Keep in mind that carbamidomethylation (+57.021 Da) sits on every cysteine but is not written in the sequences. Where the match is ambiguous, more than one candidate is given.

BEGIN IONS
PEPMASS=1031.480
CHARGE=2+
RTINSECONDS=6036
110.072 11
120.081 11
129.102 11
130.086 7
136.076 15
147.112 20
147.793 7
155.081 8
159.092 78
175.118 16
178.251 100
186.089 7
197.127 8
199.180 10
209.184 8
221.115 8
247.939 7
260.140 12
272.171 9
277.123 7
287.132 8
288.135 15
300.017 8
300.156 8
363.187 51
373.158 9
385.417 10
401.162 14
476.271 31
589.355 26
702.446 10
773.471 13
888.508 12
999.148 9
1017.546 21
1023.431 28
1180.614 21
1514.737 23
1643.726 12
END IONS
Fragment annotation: y1 at 147.112 | y3 at 363.187 | y4 at 476.271 | y5 at 589.355 | y6 at 702.446 | y7 at 773.471 | y8 at 888.508 | y9 at 1017.546 | y10 at 1180.614 | y13 at 1514.737 | y1-H2O at 129.102 | y1-NH3 at 130.086 | b3-H2O at 401.162 | int(TW-CO) at 260.140 | int(TW) at 288.135 | int(DAI) at 300.156 | Imm-Y at 136.076 | Imm-W at 159.092
Peptide matches:
1) MTWEGYNYEDAILISEK, secure, 99%
PTMs: none
Elemental formula: C93H136N20O31S
Calculated monoisotopic mass: 2060.9401 Da
Backbone bonds with an ion: 10 of 16
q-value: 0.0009
Cleavage: one end was not made by the enzyme

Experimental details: In terms of species, the sample is from Moorella thermoacetica ATCC 39073. The peptides result from digestion with trypsin. Acquisition: HCD on Orbitrap Fusion Lumos.